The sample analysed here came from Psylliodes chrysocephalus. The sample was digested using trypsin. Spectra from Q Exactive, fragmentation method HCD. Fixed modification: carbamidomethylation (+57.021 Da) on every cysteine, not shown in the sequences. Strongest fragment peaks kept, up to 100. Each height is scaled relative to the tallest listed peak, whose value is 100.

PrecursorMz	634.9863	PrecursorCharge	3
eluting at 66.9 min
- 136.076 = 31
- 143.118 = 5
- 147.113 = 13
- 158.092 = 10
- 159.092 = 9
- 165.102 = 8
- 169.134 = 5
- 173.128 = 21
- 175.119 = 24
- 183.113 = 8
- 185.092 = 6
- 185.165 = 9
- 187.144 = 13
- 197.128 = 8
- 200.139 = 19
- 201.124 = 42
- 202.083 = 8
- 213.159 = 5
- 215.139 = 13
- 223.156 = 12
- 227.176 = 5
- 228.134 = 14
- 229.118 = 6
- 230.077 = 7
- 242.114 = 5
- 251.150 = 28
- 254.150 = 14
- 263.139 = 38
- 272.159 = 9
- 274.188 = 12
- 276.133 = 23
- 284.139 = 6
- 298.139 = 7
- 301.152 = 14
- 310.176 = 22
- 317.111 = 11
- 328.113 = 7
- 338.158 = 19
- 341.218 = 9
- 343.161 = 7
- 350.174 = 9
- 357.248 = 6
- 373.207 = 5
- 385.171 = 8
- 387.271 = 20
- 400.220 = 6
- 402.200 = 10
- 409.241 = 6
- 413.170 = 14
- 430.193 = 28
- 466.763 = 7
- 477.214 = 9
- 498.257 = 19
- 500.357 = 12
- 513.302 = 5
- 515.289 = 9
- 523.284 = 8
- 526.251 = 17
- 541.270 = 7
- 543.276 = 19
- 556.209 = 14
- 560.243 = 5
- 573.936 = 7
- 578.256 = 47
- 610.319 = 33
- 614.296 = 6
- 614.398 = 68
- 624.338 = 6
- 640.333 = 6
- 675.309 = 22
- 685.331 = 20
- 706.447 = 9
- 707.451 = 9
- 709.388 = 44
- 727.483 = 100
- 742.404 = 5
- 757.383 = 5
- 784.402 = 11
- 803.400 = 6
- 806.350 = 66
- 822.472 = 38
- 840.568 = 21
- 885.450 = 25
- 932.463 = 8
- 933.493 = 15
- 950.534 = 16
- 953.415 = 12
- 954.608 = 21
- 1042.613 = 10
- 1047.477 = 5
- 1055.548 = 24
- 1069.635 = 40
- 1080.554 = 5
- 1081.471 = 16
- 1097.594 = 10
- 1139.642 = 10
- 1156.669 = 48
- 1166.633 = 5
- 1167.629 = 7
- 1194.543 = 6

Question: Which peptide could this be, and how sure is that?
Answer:
1. HLPDDPMFQLVSNVYK 99%

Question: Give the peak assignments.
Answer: 806.350 = b7; 578.256 = b5; 709.388 = y6; 822.472 = y7; 610.319 = y5; 136.076 = imm. Y; 251.150 = b2; 310.176 = y2; 675.309 = b6; 338.158 = b6++; 950.534 = y8; 1081.471 = b9; 933.493 = y8-NH3; 301.152 = int. VSN; 556.209 = int. PDDPM; 147.113 = y1; 223.156 = a2; 953.415 = b8; 1097.594 = y9; 341.218 = int. QLV; 477.214 = b8++; 523.284 = y4; 328.113 = int. PDD; 466.763 = y8-H2O++; 409.241 = y3; 400.220 = int. VSNV; 560.243 = b5-H2O
Likely co-fragmented peptide: ISDNLINILVR, 2+, precursor 635.38. Ions: 175.119 = y1; 201.124 = b2; 274.188 = y2; 387.271 = y3; 430.193 = b4; 500.357 = y4; 543.276 = b5; 614.398 = y5; 727.483 = y6; 840.568 = y7; 954.608 = y8; 1069.635 = y9; 1156.669 = y10